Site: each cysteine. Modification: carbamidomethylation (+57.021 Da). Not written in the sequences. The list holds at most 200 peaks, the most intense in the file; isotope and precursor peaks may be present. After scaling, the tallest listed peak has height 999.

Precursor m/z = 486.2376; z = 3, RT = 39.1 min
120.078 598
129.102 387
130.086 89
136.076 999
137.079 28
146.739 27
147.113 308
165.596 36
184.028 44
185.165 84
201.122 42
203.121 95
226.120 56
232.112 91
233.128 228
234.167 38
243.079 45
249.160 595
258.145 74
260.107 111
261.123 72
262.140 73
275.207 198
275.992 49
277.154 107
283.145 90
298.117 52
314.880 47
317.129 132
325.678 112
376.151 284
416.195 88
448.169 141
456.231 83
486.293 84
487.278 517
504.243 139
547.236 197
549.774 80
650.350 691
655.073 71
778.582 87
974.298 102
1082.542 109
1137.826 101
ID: VCVGMPYPYDKK (prob. 0.99)
PTMs: only the fixed ones | Calculated mass: 1455.6890 Da | Precursor error: +1.3 ppm | Intensity explained: 58% | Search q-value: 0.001 | Observed mass: 1455.691 Da | Order not fixed by the main ion series: V1-C2, P6-Y7, Y9-D10
Fragment assignments: 147.11 -> y1; 275.21 -> y2; 277.15 -> y4^2+; 650.35 -> y5; 325.68 -> y5^2+; 549.77 -> y9^2+; 260.11 -> b2; 416.20 -> b4; 547.24 -> b5; 129.10 -> y1-H2O; 130.09 -> y1-NH3; 232.11 -> a2; 233.13 -> int. PY-CO; 261.12 -> int. PY; 317.13 -> int. CVG; 376.15 -> int. PYD; 448.17 -> int. CVGM; 504.24 -> int. PYDK; 136.08 -> immonium Y; 137.08 -> immonium Y isotope

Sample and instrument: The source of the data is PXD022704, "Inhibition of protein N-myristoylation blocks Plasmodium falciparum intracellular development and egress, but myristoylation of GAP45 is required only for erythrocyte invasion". The material is from Plasmodium falciparum 3D7. The sample: strain: 3D7; material: schizont-stage parasites (saponin-lysed infected erythrocytes); treatment: vehicle (DMSO); time: 11 hours labelling, 34 to 45 hours post-invasion; medium: RPMI 1640 with Albumax II; extract: YnMyr-labelled proteins, neutravidin enriched. Protease for the digest: trypsin. For these measurements the instrument was Q Exactive.